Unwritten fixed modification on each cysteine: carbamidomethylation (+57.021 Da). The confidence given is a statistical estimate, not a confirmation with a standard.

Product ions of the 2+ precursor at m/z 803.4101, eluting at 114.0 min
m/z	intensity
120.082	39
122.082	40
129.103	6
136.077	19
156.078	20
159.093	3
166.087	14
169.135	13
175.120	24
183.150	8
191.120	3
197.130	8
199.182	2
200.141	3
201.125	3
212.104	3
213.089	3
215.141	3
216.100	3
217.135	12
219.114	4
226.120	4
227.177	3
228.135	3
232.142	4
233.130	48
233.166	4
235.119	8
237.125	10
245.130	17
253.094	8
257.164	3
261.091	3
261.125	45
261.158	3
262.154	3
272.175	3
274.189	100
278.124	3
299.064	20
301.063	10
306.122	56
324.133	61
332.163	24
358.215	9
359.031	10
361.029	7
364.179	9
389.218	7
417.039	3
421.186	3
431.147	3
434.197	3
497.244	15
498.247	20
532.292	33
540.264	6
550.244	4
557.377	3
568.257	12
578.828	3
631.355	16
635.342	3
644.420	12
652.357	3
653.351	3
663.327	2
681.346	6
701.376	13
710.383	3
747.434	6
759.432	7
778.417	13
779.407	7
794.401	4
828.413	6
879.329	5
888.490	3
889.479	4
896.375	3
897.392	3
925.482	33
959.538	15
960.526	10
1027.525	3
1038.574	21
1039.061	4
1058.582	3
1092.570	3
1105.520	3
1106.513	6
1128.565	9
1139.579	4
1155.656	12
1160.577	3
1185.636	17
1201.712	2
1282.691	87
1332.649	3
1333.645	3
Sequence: ADHPFIFFIEDVR [99%]
Modifications: none | Bond coverage: 10 of 12
Interpreted peaks: 120.082 [imm(F)], 175.120 [y1+], 217.135 [int PF-CO], 235.119 [int HP], 245.130 [int PF], 253.094 [int DH], 257.164 [y2-NH3+], 274.189 [y2+], 306.122 [b3-H2O+], 324.133 [b3+], 332.163 [b6-H2O++], 358.215 [int PFI], 389.218 [y3+], 421.186 [b4+], 540.264 [a5+], 550.244 [b5-H2O+], 568.257 [b5+], 631.355 [y5+], 652.357 [int PFIFF], 653.351 [a6+], 663.327 [b6-H2O+], 681.346 [b6+], 701.376 [y11-H2O++], 710.383 [y11++], 778.417 [y6+], 794.401 [parent-H2O++], 828.413 [b7+], 925.482 [y7+], 1038.574 [y8+], 1185.636 [y9+], 1282.691 [y10+], 1332.649 [b11+], 1333.645 [b11+ M+1]

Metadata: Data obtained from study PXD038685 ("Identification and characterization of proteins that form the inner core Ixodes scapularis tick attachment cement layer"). Organisms in this study: Ixodes scapularis and Oryctolagus cuniculus. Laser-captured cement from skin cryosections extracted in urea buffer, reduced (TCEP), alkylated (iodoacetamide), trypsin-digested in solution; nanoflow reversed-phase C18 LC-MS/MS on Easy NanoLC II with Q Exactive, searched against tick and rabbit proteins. Sample conditions: extract: urea protein extract, trypsin digest. The enzyme used for digestion was trypsin. MS/MS acquired on Q Exactive HF.